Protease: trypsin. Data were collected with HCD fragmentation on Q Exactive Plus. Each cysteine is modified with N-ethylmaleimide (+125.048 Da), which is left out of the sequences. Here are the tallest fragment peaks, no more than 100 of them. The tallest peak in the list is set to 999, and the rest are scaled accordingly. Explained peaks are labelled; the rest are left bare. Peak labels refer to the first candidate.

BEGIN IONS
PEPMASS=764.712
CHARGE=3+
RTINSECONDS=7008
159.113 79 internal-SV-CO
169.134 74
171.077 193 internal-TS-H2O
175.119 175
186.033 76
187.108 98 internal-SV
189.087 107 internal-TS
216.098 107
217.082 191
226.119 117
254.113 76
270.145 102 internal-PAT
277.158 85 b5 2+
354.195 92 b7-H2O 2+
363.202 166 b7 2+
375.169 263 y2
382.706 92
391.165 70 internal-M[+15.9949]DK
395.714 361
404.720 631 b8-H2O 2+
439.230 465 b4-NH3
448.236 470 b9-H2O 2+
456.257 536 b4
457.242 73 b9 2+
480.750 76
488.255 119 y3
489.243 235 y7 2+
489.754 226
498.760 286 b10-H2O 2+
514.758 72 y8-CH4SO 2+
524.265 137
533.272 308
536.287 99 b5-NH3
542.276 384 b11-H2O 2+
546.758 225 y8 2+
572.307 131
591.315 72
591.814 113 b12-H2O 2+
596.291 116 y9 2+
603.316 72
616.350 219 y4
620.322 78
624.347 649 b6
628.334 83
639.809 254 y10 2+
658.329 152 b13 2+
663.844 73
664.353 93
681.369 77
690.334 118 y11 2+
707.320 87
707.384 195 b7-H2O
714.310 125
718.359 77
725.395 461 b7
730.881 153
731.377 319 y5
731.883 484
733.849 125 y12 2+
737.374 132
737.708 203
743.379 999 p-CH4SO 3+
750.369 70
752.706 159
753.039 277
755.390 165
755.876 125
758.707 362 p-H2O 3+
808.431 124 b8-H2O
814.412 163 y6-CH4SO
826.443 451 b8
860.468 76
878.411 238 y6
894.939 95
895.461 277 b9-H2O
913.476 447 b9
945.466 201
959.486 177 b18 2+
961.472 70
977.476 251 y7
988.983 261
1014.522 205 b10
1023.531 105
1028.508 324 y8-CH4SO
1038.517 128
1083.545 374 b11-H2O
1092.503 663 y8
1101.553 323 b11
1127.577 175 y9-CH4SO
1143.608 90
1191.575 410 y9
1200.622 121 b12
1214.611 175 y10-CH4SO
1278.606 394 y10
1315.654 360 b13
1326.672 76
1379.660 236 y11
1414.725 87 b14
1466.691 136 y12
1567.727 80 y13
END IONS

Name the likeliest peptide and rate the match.
RGELPATTSTSVDVM[+15.9949]DKLCK, secure